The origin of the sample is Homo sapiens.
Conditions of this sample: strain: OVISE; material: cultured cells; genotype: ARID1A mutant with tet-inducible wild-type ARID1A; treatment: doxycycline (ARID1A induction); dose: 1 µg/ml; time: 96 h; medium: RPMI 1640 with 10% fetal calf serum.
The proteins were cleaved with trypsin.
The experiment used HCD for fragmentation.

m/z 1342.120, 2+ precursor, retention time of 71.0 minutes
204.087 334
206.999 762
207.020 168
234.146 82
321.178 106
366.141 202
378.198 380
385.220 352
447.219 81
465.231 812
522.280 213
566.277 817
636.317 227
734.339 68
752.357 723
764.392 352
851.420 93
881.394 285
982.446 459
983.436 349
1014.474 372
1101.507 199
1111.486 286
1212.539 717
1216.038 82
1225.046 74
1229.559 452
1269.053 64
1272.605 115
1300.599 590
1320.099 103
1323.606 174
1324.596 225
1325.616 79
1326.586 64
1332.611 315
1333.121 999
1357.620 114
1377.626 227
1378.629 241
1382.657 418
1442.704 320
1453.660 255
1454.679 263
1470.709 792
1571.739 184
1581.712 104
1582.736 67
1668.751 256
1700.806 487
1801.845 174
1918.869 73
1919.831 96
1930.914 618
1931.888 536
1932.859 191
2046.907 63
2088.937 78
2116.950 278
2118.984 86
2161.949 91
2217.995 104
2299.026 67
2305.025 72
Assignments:
y2: 234.15
y3: 321.18
y4: 378.20
b3: 385.22
y5-H2O: 447.22
y5: 465.23
b4: 522.28
y6: 566.28
b5: 636.32
y7-H2O: 734.34
y7: 752.36
b6: 764.39
b7: 851.42
y8: 881.39
y9: 982.45
b8: 1014.47
b9: 1101.51
y10: 1111.49
y11: 1212.54
b22-H2O++: 1216.04
b22++: 1225.05
b10: 1229.56
a11: 1272.61
b11: 1300.60
y12: 1325.62
prec-H2O++: 1332.61
prec-NH3++: 1333.12
b12: 1357.62
y13: 1382.66
a13: 1442.70
y14: 1453.66
b13: 1470.71
b14: 1571.74
y15: 1581.71
y16: 1668.75
b15: 1700.81
b16: 1801.85
y18: 1918.87
b17: 1930.91
y19: 2046.91
b18: 2116.95
b19: 2218.00
b20: 2305.03
Leading candidate: RVEHNQSYSQAGITETEWTSGSSK isolated at M+1
Conf.: 90%
Not ruled out: n/a
PTMs: none; Share of listed intensity explained: 76%; Cleavages seen: 20 of 23; Protein: Lamina-associated polypeptide 2, isoforms beta/gamma (TMPO, P42167); Location: 216-239; Protein's organism: Homo sapiens; Observed mass: 2682.225 Da (M+1 peak); Residues whose order the peaks leave open: R1-E3, S23-K24